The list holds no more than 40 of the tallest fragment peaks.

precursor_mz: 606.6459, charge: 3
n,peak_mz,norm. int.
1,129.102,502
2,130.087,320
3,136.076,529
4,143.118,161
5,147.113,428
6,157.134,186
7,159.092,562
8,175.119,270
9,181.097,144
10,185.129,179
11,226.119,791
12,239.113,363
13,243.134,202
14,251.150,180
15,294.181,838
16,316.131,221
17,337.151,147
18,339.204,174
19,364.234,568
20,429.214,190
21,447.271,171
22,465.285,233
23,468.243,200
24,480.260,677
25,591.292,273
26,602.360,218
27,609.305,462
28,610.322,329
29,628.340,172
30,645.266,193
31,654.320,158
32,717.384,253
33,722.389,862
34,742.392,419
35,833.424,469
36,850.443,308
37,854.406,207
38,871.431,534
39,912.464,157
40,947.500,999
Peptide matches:
#1 LLHTYNEPQIEWFK (99%)
Theoretical neutral mass: 1816.9148 Da
Share of listed intensity explained: 84%
Backbone bonds with an ion: 11 of 13
Measured neutral mass: 1816.916 Da
Order taken from the database: L1-H3
Ions assigned: 129.102 -> y1-18 | 130.087 -> y1-17 | 136.076 -> imm(Y) | 147.113 -> y1 | 159.092 -> imm(W) | 226.119 -> internal-PQ | 239.113 -> internal-HT | 243.134 -> internal-IE | 251.150 -> internal-LH | 294.181 -> y2 | 316.131 -> internal-EW | 339.204 -> internal-PQI | 364.234 -> b3 | 429.214 -> internal-IEW | 447.271 -> b4-18 | 465.285 -> b4 | 468.243 -> internal-EPQI | 480.260 -> y3 | 591.292 -> y4-18 | 609.305 -> y4 | 628.340 -> b5 | 654.320 -> internal-PQIEW | 722.389 -> y5 | 742.392 -> b6 | 833.424 -> y6-17 | 850.443 -> y6 | 854.406 -> b7-17 | 871.431 -> b7 | 947.500 -> y7

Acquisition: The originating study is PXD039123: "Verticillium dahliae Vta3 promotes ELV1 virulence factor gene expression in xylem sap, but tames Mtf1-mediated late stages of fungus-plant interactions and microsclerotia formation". This sample is of Verticillium dahliae JR2 origin. Conditions of this sample: strain: JR2; material: mycelium; medium: potato dextrose medium; time: 5 days growth; extract: GFP-Trap pull-down eluate. The proteins had been digested by trypsin. Data were collected on Q Exactive HF. Multiply charged fragments may be listed at their singly charged m/z, since the data were charge-deconvoluted.